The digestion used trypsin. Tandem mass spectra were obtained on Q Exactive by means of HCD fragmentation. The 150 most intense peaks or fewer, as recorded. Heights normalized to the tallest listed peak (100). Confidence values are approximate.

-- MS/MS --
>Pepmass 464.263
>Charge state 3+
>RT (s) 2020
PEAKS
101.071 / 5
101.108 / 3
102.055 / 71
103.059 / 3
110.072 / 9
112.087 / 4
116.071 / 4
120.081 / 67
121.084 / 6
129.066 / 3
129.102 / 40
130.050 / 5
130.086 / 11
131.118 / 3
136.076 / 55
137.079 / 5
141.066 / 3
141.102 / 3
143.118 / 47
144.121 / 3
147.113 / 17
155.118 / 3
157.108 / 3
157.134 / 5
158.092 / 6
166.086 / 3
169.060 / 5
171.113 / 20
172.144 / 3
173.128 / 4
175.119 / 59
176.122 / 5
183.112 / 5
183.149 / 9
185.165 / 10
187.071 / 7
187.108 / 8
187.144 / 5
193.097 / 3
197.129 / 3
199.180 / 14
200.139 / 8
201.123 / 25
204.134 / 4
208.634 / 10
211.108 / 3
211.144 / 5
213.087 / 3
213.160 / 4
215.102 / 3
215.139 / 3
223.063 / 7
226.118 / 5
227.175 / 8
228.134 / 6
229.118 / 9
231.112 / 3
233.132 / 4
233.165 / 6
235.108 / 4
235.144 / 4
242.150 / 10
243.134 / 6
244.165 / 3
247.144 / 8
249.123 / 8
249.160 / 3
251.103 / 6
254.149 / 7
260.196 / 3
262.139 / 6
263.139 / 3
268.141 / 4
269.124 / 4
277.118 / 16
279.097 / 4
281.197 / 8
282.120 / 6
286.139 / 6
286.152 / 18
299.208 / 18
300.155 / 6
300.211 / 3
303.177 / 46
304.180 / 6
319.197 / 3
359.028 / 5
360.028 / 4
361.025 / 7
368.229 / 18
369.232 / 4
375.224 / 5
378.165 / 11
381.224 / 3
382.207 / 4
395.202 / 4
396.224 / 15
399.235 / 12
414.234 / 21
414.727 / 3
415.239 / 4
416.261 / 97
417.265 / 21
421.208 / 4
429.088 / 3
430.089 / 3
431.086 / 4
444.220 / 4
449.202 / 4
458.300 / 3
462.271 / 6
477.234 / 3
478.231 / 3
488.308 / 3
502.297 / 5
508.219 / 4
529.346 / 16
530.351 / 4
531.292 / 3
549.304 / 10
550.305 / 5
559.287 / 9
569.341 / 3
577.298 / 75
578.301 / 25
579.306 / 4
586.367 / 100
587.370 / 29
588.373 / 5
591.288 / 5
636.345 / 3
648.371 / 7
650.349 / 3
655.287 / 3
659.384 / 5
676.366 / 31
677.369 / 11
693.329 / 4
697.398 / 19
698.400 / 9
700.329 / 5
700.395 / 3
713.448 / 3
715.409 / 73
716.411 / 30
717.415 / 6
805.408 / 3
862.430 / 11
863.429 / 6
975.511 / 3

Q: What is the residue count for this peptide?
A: Length: 12 residues.

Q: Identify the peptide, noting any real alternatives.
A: KAVDYVEGILQR (99%)

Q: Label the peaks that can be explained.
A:
101.071 Imm-Q
101.108 a1
102.055 Imm-E
103.059 Imm-E iso1
112.087 Imm-R-NH3
136.076 Imm-Y
137.079 Imm-Y iso1
141.102 b3-H2O^2
143.118 int(AV-CO)
144.121 int(AV-CO) iso1
157.108 y1-H2O
158.092 y1-NH3
169.060 int(EG-H2O)
171.113 int(AV)
172.144 a2
175.119 y1
176.122 y1 iso1
183.112 b2-NH3
187.071 int(EG)
187.108 int(VD-CO)
199.180 int(IL-CO)
200.139 b2
201.123 int(VE-CO)
208.634 y3^2
211.108 int(VE-H2O)
215.102 int(VD)
227.175 int(IL)
229.118 int(VE)
235.144 int(YV-CO)
242.150 int(LQ)
251.103 int(DY-CO)
263.139 int(YV)
279.097 int(DY)
281.197 b3-H2O
286.139 int(AVD)
286.152 y2-NH3
299.208 b3
300.155 int(EGI)
300.211 b3 iso1
303.177 y2
304.180 y2 iso1
378.165 int(VDY)
396.224 b4-H2O
399.235 y3-NH3
414.234 b4
415.239 b4 iso1
416.261 y3
417.265 y3 iso1
449.202 int(AVDY)
477.234 int(VDYV)
529.346 y4
530.351 y4 iso1
549.304 a5
550.305 a5 iso1
559.287 b5-H2O
569.341 y5-NH3
577.298 b5
578.301 b5 iso1
579.306 b5 iso2
586.367 y5
587.370 y5 iso1
588.373 y5 iso2
648.371 a6
676.366 b6
677.369 b6 iso1
697.398 y6-H2O
698.400 y6-H2O iso1
715.409 y6
716.411 y6 iso1
717.415 y6 iso2
805.408 b7
862.430 b8
863.429 b8 iso1
975.511 b9

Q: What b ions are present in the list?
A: b2, b3, b4, b5, b6, b7, b8 and b9.

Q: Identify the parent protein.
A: Flavorubredoxin (SAMN05660923_02885, A0A1H3EFA0, Tepidimicrobium xylanilyticum), residues 272 to 283.

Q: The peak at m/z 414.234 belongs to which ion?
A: What appears at m/z 414.234 is b4, namely the first 4 residues (KAVD), charge 1+.